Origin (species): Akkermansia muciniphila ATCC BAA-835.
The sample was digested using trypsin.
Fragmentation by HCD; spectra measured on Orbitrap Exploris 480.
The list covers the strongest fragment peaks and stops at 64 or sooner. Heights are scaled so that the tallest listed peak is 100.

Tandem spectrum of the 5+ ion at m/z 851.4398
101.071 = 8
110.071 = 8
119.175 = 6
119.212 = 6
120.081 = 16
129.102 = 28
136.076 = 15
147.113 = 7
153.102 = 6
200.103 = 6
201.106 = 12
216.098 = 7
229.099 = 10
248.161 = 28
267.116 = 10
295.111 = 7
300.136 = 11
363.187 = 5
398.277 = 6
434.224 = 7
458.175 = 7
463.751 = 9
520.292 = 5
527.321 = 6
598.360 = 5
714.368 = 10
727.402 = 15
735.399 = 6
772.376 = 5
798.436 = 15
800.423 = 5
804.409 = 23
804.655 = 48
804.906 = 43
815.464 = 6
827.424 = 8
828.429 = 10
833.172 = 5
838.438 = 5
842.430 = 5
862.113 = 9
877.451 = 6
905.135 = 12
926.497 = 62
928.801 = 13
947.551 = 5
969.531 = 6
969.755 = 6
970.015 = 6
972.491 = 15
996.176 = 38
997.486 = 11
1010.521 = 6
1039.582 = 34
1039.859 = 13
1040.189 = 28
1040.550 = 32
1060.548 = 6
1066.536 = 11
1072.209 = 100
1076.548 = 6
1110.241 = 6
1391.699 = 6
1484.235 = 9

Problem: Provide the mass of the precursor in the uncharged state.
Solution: 4252.163 Da, from (m/z − 1.00728) × 5.

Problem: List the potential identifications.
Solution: AKVVEAEAQIPMAMAEAFRNGNLGVLDYARYQNVVADTK
How sure: very strong

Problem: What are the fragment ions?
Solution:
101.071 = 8 Q immonium
110.071 = 8 ?
119.175 = 6 ?
119.212 = 6 ?
120.081 = 16 F immonium
129.102 = 28 y1-H2O
136.076 = 15 Y immonium
147.113 = 7 y1
153.102 = 6 ?
200.103 = 6 AQ internal
201.106 = 12 ?
216.098 = 7 ?
229.099 = 10 ?
248.161 = 28 y2
267.116 = 10 ?
295.111 = 7 ?
300.136 = 11 PMA internal
363.187 = 5 y3
398.277 = 6 b4
434.224 = 7 y4
458.175 = 7 ?
463.751 = 9 b9++
520.292 = 5 b10++
527.321 = 6 b5
598.360 = 5 b6
714.368 = 10 y12++
727.402 = 15 b7
735.399 = 6 ?
772.376 = 5 ?
798.436 = 15 b8
800.423 = 5 ?
804.409 = 23 ?
804.655 = 48 ?
804.906 = 43 ?
815.464 = 6 ?
827.424 = 8 ?
828.429 = 10 y14++
833.172 = 5 ?
838.438 = 5 y22+++
842.430 = 5 ?
862.113 = 9 y23+++
877.451 = 6 ?
905.135 = 12 y24+++
926.497 = 62 b9
928.801 = 13 y25+++
947.551 = 5 ?
969.531 = 6 ?
969.755 = 6 ?
970.015 = 6 ?
972.491 = 15 y26+++
996.176 = 38 y27+++
997.486 = 11 ?
1010.521 = 6 ?
1039.582 = 34 b10
1039.859 = 13 y28+++
1040.189 = 28 y28+++ isotope
1040.550 = 32 ?
1060.548 = 6 ?
1066.536 = 11 ?
1072.209 = 100 y29+++
1076.548 = 6 ?
1110.241 = 6 ?
1391.699 = 6 ?
1484.235 = 9 ?

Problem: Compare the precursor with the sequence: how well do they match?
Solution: The deviation from the calculated m/z of 851.4355 is +5.1 ppm.

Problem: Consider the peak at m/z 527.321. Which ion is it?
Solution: m/z 527.321 is assigned as b5, that is, the first 5 residues (AKVVE), charge 1+.